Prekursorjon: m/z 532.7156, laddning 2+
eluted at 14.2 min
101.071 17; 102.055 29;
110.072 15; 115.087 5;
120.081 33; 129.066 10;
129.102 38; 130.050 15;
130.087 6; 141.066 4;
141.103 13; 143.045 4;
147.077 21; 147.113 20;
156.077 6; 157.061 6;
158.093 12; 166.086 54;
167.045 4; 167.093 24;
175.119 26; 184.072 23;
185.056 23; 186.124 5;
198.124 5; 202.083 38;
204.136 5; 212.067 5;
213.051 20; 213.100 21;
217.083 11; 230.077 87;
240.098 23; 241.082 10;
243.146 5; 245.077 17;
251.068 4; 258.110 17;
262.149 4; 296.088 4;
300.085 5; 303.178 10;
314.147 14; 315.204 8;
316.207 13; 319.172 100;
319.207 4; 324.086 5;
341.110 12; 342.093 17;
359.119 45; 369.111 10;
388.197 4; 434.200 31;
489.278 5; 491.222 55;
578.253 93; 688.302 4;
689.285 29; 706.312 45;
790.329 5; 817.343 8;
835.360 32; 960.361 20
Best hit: NDEQSGDGSR
Estimated confidence: high, 99%
Close rivals: none
Chemical formula: C38H61N15O21
Calculated mass: 1063.4166 Da
Explained intensity: 62%
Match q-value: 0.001
From protein: Filaggrin (FLG, P20930)
Residues whose order the peaks leave open: N1-D2
Identified fragments: 101.071 imm(Q) | 102.055 imm(E) | 158.093 y1-17 | 175.119 y1 | 202.083 a2 | 212.067 b2-18 | 213.051 b2-17 | 217.083 internal DE-28 | 230.077 b2 | 240.098 internal EQ-18 | 245.077 internal DE | 258.110 internal EQ | 262.149 y2 | 319.172 y3 | 341.110 b3-18 | 342.093 b3-17 | 359.119 b3 | 434.200 y4 | 491.222 y5 | 578.253 y6 | 688.302 y7-18 | 689.285 y7-17 | 706.312 y7 | 817.343 y8-18 | 835.360 y8

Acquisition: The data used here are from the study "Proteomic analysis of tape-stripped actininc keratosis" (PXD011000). Organism(s): Homo sapiens. Sample details: material: skin stratum corneum (tape strip); clinical group: actinic keratosis lesion. Proteins were digested with trypsin. MS2 spectra: HCD, acquired on Q Exactive.